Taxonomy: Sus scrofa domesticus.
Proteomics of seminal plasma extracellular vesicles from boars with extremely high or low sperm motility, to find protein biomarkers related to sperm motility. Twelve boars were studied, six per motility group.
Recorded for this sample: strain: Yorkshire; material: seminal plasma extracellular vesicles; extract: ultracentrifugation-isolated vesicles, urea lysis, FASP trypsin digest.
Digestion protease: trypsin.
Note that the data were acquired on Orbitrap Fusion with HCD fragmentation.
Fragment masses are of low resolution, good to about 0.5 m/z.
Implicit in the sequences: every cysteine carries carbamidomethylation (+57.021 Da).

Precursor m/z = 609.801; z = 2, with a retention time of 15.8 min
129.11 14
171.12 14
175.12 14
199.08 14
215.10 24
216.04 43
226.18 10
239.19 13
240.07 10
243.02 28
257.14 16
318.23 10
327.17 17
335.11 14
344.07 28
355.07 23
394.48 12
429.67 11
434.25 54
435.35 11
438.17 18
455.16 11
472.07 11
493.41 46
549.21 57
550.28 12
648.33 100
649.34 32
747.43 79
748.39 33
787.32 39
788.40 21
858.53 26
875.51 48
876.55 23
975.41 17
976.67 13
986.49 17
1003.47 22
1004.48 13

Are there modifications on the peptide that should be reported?
Nope.

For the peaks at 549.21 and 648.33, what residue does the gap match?
The spacing of 99.12 matches valine (V), whose residue mass is 99.07.

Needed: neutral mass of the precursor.
It comes to 1217.587 Da, via (m/z − 1.00728) × 2.

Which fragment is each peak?
175.12 [y1] | 199.08 [b2-NH3] | 216.04 [b2] | 327.17 [b3-NH3] | 335.11 [y2] | 344.07 [b3] | 434.25 [y3] | 435.35 [y3 isotope] | 438.17 [y7(2+)] | 455.16 [b4-NH3] | 472.07 [b4] | 493.41 [y8-H2O(2+)] | 549.21 [y4] | 550.28 [y4 isotope] | 648.33 [y5] | 649.34 [y5 isotope] | 747.43 [y6] | 748.39 [y6 isotope] | 875.51 [y7] | 876.55 [y7 isotope] | 986.49 [y8-NH3] | 1003.47 [y8] | 1004.48 [y8 isotope]

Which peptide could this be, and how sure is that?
{"TNQQVVDVCR": "99%"}